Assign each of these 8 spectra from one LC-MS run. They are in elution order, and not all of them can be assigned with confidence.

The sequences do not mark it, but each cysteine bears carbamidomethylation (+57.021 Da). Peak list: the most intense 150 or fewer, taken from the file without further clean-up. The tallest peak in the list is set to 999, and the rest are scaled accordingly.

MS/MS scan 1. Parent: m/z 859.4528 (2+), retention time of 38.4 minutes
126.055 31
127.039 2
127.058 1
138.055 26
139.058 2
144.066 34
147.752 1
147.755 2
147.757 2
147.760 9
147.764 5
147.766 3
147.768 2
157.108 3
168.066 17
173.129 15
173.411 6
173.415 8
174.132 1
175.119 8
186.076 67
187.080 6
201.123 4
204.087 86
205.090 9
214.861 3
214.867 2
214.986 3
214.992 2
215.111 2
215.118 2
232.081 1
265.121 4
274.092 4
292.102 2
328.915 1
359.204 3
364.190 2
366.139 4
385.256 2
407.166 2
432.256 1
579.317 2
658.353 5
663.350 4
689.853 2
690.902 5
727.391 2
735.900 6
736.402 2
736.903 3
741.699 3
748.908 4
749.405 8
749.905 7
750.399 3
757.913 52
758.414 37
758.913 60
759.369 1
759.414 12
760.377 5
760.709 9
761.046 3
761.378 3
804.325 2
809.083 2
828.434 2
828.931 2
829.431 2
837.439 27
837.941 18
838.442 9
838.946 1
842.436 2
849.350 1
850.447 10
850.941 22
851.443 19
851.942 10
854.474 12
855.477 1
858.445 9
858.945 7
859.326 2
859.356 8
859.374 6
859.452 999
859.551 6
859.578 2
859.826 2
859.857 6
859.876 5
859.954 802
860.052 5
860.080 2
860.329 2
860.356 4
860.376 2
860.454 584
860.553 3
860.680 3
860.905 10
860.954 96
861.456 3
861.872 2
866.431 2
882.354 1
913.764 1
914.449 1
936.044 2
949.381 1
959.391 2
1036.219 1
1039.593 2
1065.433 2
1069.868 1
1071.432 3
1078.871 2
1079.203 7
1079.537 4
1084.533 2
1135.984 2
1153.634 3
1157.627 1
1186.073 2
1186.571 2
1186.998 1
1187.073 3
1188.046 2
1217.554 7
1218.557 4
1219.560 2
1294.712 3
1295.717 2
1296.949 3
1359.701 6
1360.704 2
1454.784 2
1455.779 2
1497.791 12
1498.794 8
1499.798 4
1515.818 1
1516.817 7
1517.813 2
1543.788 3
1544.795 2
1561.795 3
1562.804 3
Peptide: unknown
Neutral mass: 1716.891 Da

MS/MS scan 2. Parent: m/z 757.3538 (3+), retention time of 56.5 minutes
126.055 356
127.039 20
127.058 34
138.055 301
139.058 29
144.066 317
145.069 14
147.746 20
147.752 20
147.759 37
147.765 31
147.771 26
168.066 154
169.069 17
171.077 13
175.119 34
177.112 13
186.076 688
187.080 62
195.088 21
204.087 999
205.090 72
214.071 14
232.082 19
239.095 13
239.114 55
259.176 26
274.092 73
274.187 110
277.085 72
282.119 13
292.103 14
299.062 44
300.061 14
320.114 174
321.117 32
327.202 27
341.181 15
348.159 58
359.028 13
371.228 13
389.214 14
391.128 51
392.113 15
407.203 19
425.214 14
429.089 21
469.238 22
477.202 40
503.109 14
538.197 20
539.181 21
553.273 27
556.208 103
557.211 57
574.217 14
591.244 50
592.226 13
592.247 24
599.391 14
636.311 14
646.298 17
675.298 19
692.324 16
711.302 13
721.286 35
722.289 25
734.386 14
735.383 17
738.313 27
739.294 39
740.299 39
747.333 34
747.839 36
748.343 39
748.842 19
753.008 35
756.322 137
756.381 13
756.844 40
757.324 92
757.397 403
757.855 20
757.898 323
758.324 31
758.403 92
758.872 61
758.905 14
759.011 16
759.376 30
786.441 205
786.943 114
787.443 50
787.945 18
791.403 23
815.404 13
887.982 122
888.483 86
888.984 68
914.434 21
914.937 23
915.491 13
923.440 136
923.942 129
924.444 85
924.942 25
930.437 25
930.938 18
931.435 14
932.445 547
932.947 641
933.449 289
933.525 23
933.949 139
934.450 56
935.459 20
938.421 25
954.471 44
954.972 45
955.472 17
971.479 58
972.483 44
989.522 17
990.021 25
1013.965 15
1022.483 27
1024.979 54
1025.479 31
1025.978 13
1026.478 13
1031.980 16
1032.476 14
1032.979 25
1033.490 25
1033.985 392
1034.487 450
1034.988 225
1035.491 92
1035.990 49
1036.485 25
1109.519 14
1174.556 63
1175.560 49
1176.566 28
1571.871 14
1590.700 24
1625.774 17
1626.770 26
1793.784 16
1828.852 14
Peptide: unassigned
Neutral mass: 2269.040 Da

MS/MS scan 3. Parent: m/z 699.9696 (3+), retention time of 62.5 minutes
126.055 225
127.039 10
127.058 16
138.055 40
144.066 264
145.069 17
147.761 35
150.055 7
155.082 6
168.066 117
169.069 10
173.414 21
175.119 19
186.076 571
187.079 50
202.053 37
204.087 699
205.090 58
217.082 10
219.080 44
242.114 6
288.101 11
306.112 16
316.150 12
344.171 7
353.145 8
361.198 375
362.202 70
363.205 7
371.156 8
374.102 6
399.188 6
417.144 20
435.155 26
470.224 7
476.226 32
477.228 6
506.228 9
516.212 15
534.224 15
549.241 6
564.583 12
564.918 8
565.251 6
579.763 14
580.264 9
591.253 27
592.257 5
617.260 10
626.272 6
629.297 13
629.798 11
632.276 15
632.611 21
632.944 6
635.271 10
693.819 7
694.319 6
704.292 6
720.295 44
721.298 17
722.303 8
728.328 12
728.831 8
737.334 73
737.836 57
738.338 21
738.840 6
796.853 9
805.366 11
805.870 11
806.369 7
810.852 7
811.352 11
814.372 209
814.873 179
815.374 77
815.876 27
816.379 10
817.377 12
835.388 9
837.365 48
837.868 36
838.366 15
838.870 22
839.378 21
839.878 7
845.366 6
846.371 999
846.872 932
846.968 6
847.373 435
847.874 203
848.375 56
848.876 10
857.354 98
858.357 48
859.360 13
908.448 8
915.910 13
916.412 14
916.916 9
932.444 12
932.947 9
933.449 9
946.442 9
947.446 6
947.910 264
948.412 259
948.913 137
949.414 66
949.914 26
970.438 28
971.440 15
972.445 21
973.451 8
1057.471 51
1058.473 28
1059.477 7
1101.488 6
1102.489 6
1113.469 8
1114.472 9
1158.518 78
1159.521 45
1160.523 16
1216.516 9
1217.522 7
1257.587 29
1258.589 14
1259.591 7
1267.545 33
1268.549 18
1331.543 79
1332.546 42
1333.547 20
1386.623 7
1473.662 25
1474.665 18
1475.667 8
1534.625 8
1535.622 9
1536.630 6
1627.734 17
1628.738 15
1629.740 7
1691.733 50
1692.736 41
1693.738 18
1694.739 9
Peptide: unknown
Neutral mass: 2096.887 Da

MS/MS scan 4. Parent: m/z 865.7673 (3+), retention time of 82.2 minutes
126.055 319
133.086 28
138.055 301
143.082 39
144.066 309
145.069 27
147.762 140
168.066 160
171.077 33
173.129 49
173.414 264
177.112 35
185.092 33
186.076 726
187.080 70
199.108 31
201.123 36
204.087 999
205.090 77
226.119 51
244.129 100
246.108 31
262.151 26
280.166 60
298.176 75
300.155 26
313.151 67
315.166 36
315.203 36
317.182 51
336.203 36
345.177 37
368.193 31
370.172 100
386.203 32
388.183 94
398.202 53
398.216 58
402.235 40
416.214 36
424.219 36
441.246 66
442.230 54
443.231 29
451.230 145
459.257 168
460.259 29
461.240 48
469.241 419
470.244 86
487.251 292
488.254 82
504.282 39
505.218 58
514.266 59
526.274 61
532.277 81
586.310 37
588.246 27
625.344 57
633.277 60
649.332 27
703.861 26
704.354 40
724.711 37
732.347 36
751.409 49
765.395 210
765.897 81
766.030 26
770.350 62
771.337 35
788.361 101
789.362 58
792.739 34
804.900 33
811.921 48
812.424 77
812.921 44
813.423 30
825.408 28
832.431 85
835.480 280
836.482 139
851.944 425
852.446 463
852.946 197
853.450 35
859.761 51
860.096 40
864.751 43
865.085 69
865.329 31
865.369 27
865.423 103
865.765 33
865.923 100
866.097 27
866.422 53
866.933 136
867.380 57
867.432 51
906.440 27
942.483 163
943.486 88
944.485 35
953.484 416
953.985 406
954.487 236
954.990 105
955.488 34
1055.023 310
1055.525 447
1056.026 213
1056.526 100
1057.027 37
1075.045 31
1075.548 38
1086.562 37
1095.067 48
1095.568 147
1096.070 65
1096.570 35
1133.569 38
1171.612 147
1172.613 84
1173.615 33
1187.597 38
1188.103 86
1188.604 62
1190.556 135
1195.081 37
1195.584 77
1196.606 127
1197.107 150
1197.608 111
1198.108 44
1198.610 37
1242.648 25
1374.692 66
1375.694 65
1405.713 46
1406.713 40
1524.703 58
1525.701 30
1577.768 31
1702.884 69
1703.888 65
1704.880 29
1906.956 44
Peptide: AATSGVPS[HexNAc]IYAPST[HexNAc]YAHLSPAK
Assignment confidence: very weak
Also possible: AATSGVPS[HexNAc]IYAPS[HexNAc]TYAHLSPAK (very weak); AATSGVPSIYAPS[HexNAc]T[HexNAc]YAHLSPAK (very weak)
Positional isomers that this scan does not fully resolve.
Neutral mass: 2594.280 Da
Peak assignments under the best match: y16++ iso1 at 1055.525 | b6-H2O+ at 469.241 | y16++ at 1055.023 | b6+ at 487.251 | y16++ iso2 at 1056.026 | a6+ at 459.257 | b5-H2O+ at 370.172 | b3+ at 244.129 | y16++ iso3 at 1056.526 | b5+ at 388.183 | b6-H2O+ iso1 at 470.244 | b6+ iso1 at 488.254 | y3-NH3+ at 298.176 | b4-H2O+ at 313.151 | y11+ at 1374.692 | y11+ iso1 at 1375.694 | parent-H2O+++ at 859.761 | b3-H2O+ at 226.119 | y4+ at 402.235 | parent-H2O+++ iso1 at 860.096 | b2+ at 143.082 | y2-NH3+ at 201.123 | y3+ at 315.203 | y13++ at 804.900 | parent+++ at 865.765 | a6+ iso1 at 460.259 | parent+++ iso1 at 866.097

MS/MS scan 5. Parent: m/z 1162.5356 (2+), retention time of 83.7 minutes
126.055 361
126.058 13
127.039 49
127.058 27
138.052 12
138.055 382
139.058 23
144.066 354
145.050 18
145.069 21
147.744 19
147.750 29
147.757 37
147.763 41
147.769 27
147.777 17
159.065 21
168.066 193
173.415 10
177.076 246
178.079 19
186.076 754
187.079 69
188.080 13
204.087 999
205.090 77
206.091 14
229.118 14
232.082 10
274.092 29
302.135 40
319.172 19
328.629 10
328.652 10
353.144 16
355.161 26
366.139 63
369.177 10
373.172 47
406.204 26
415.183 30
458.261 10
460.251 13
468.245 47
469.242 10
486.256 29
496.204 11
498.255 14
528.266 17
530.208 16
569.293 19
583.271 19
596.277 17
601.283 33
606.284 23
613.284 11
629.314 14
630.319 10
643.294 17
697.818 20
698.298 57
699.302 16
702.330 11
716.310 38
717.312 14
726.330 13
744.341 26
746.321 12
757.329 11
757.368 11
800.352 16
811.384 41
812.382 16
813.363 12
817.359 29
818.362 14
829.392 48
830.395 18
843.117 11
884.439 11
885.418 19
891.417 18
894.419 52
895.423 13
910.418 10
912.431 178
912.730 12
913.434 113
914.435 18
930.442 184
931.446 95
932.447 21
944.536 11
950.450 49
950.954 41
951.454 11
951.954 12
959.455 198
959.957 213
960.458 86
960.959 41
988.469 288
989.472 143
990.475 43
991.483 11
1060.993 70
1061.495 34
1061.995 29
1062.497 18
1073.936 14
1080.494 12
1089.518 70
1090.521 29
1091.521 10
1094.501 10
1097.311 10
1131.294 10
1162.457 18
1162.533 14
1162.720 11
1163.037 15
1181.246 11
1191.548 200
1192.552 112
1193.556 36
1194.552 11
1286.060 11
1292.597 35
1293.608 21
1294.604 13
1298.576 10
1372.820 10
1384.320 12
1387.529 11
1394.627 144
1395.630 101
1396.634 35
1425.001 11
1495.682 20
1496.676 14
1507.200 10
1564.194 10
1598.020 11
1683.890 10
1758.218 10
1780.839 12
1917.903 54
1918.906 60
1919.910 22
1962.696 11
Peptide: SVDALDDLTPPS[HexNAc]T[HexNAc]AESGSR
Assignment confidence: moderate
Also possible: none in contention
Neutral mass: 2323.057 Da
Peak assignments: b9+ at 930.442 | b9-H2O+ at 912.431 | y10+ at 1394.627 | b9-H2O+ iso1 at 913.434 | y10+ iso1 at 1395.630 | b9+ iso1 at 931.446 | b7-H2O+ at 698.298 | b8+ at 829.392 | b5-H2O+ at 468.245 | b4+ at 373.172 | b8-H2O+ at 811.384 | b3+ at 302.135 | b7+ at 716.310 | y10+ iso2 at 1396.634 | b6+ at 601.283 | b5+ at 486.256 | y4+ at 406.204 | b4-H2O+ at 355.161 | y6+ at 606.284 | b9+ iso2 at 932.447 | y10++ at 697.818 | y11+ at 1495.682 | y3+ at 319.172 | b6-H2O+ at 583.271 | b9-H2O+ iso2 at 914.435 | b8+ iso1 at 830.395 | b7-H2O+ iso1 at 699.302 | b8-H2O+ iso1 at 812.382 | parent++ iso1 at 1163.037 | parent++ at 1162.533 | b7+ iso1 at 717.312 | y11+ iso1 at 1496.676 | y7+ at 910.418 | a5+ at 458.261

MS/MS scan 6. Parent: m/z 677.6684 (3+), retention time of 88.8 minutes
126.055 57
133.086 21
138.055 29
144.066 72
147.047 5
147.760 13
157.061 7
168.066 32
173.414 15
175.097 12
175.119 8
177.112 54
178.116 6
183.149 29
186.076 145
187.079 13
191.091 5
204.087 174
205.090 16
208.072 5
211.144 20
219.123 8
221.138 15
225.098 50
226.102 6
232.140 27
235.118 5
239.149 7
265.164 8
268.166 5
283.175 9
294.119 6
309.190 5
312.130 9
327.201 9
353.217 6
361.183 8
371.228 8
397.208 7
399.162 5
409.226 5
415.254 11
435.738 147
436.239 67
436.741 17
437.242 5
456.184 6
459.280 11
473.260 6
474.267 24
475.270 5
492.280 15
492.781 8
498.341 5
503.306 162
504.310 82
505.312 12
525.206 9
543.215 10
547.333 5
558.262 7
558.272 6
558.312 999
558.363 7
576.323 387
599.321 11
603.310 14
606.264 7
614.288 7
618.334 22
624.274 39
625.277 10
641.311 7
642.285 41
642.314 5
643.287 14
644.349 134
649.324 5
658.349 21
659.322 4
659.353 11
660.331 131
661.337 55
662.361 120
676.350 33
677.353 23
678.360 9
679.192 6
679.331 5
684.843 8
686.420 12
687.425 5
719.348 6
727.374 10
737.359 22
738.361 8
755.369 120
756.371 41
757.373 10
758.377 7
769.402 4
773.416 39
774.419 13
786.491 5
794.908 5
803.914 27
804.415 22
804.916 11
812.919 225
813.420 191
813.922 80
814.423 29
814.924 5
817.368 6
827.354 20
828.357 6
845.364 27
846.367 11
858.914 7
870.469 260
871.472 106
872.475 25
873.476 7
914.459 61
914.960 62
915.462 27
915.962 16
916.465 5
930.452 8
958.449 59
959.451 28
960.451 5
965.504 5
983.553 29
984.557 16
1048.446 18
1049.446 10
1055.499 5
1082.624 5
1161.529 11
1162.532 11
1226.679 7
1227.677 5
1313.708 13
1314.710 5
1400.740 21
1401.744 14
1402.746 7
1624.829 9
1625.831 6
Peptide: SHS[HexNAc]SGS[HexNAc]VLPLGELEGR
Assignment confidence: very weak
Also possible: SHSS[HexNAc]GS[HexNAc]VLPLGELEGR (very weak); SHS[HexNAc]S[HexNAc]GSVLPLGELEGR (very weak)
Positional isomers that this scan does not fully resolve.
Neutral mass: 2029.983 Da
Peak assignments under the best match: y8+ at 870.469 | y8++ at 435.738 | y6+ at 660.331 | y8+ iso1 at 871.472 | y8++ iso1 at 436.239 | y6+ iso1 at 661.337 | b2+ at 225.098 | y7+ at 773.416 | y9+ at 983.553 | y2+ at 232.140 | y8+ iso2 at 872.475 | y4+ at 474.267 | b7+ at 1048.446 | y8++ iso2 at 436.741 | y9+ iso1 at 984.557 | y9++ at 492.280 | y5+ at 603.310 | y7+ iso1 at 774.419 | b8+ at 1161.529 | b8+ iso1 at 1162.532 | b7+ iso1 at 1049.446 | y3+ at 361.183 | y9++ iso1 at 492.781 | y1+ at 175.119 | y8+ iso3 at 873.476 | b2+ iso1 at 226.102 | y10+ at 1082.624 | y4+ iso1 at 475.270 | y8++ iso3 at 437.242

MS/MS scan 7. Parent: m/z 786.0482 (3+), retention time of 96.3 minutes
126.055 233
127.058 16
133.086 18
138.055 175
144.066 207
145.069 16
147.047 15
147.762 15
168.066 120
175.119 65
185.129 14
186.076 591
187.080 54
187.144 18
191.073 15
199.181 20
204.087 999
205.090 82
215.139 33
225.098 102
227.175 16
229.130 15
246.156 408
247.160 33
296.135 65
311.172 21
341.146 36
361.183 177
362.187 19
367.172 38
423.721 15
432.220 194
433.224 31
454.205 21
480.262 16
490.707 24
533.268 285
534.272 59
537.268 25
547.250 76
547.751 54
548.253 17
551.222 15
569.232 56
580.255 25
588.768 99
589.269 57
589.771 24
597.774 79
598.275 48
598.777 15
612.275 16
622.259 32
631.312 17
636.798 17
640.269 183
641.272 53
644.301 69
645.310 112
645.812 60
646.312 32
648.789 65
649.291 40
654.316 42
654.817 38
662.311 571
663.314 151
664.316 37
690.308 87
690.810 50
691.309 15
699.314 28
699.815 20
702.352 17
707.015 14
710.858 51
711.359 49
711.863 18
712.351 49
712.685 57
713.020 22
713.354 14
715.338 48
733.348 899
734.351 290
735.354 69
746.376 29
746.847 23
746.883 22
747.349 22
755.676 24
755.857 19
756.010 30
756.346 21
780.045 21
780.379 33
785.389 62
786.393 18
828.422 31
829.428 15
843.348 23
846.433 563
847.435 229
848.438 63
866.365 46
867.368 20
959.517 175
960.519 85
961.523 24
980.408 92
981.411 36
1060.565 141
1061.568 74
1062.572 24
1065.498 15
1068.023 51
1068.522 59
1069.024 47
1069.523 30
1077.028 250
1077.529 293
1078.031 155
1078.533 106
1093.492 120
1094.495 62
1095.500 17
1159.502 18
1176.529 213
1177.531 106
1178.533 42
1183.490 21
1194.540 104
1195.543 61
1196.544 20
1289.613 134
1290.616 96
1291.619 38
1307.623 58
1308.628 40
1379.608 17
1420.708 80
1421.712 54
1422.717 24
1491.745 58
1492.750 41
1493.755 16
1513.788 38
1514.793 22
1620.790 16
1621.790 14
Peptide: unknown
Neutral mass: 2355.123 Da

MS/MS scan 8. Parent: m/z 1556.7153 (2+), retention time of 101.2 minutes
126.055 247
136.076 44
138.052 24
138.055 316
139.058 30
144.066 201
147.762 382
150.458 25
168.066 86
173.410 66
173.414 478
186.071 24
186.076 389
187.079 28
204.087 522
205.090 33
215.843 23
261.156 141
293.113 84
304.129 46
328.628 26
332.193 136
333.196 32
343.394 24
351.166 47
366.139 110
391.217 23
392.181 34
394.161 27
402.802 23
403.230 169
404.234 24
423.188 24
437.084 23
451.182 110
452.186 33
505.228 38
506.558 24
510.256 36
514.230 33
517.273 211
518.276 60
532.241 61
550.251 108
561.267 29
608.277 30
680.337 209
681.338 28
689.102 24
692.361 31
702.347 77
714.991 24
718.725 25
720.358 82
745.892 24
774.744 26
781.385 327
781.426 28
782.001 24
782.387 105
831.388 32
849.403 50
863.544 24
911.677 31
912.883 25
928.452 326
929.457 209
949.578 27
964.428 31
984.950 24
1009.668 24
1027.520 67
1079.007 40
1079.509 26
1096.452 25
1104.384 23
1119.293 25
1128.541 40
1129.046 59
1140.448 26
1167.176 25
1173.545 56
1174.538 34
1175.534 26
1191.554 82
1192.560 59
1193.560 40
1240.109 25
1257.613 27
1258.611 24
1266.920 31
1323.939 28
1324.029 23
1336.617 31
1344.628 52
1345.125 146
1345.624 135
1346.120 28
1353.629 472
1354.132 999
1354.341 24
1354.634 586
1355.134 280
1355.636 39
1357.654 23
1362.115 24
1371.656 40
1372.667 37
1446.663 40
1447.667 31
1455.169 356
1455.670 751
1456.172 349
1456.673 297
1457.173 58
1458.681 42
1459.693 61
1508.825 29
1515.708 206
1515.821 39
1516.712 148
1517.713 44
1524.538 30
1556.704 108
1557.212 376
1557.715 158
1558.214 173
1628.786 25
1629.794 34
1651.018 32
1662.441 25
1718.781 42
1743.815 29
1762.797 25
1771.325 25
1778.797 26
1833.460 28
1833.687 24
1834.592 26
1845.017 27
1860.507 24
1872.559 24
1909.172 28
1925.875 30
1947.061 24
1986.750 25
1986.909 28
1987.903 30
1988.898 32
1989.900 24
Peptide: GTYEVGLEDNIGS[HexNAc]N[HexNAc]TEVFTYNAANK
Assignment confidence: weak
Also possible: GTYEVGLEDN[HexNAc]IGS[HexNAc]NTEVFTYNAANK (very weak); GTYEVGLEDNIGS[HexNAc]NT[HexNAc]EVFTYNAANK (very weak); GTYEVGLEDNIGSN[HexNAc]T[HexNAc]EVFTYNAANK (very weak)
Positional isomers that this scan does not fully resolve.
Neutral mass: 3111.416 Da
Peak assignments under the best match: parent++ iso1 at 1557.212 | y7+ at 781.385 | y8+ at 928.452 | y5+ at 517.273 | y6+ at 680.337 | y8+ iso1 at 929.457 | parent++ iso3 at 1558.214 | y4+ at 403.230 | parent++ iso2 at 1557.715 | y2+ at 261.156 | y3+ at 332.193 | b4+ at 451.182 | parent++ at 1556.704 | b5+ at 550.251 | y7+ iso1 at 782.387 | b7+ at 720.358 | b11+ at 1191.554 | b7-H2O+ at 702.347 | y9+ at 1027.520 | b5-H2O+ at 532.241 | y5+ iso1 at 518.276 | b11+ iso1 at 1192.560 | b11-H2O+ at 1173.545 | b8+ at 849.403 | b3-H2O+ at 304.129 | immonium Y at 136.076 | b11+ iso2 at 1193.560 | YEV internal at 392.181 | b11-H2O+ iso1 at 1174.538 | b4+ iso1 at 452.186 | y3+ iso1 at 333.196 | b8-H2O+ at 831.388 | a7+ at 692.361 | b9+ at 964.428 | y6+ iso1 at 681.338 | TYE internal at 394.161 | y11+ at 1257.613 | b11-H2O+ iso2 at 1175.534 | y4+ iso1 at 404.234 | y11+ iso1 at 1258.611 | a4+ at 423.188

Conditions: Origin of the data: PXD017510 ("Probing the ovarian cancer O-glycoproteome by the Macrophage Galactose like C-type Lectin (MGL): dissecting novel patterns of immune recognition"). Sample species: Homo sapiens. The study probes the ovarian cancer O-glycoproteome for Tn-carrying glycopeptides that bind the dendritic cell lectin MGL, using lectin weak affinity chromatography with MGL or VVA on glycoengineered ovarian cancer cells (COSMC knockout SimpleCells) and tumor tissues. These runs are VVA-enriched glycopeptides from total cell lysate or secretome of two ovarian cancer cell lines. The sample: strain: OVCAR-3; material: secretome (conditioned culture medium); genotype: COSMC knockout (SimpleCell); medium: RPMI 1640 with 10% fetal calf serum; health: ovarian cancer; extract: VVA lectin weak affinity chromatography Tn-glycopeptide enrichment. Protein digestion was performed with trypsin. Instrument: Orbitrap Fusion (fragmentation by HCD).